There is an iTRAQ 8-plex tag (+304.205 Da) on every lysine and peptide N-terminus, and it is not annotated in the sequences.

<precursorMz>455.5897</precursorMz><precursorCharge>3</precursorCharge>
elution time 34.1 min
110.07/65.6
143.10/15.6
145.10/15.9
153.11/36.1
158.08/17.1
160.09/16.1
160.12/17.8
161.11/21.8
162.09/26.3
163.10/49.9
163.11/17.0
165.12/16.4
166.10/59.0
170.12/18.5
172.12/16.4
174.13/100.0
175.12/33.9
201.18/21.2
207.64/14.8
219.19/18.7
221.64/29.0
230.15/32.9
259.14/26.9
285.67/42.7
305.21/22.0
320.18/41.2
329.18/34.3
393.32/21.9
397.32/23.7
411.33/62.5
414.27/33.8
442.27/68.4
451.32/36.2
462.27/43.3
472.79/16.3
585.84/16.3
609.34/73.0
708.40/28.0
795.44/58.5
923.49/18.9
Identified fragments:
mz,ion
175.12,y1 +R
462.27,y4 +SVT
609.34,y5 +F
708.40,y6 +V
795.44,y7 +S
923.49,y8 +Q
442.27,b1 +H
221.64,b1 2+
285.67,b2 2+ +Q
329.18,b3 2+ +S
259.14,y2-NH3
320.18,b3-H2O 2+
414.27,a1
110.07,imm(H)
305.21,tag ion
Call: HQSVFSVTR (0.99)
Modifications: only the fixed ones
Molecular formula: C53[13C]7H97N18[15N]O17
Theoretical neutral mass: 1363.7515 Da
Error: -3.1 ppm
Matched intensity: 47%
Bonds covered: 6 of 8
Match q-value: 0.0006
Observed mass: 1363.747 Da

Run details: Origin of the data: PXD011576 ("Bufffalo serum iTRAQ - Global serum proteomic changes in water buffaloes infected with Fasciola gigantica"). Biological source: Bos taurus. The study examines how infection with the liver fluke Fasciola gigantica changes the serum proteome of water buffaloes, in search of diagnostic biomarkers. Infected and mock-infected buffaloes were sampled at 3, 42 and 70 days post-infection, and pooled serum samples were compared by iTRAQ 8-plex labelling. Selected proteins were then validated by PRM. Conditions of this sample: material: serum; extract: abundant protein depletion (ProteoMiner), tryptic peptides. Protease for the digest: trypsin. Note that the data were acquired on LTQ Orbitrap with HCD fragmentation.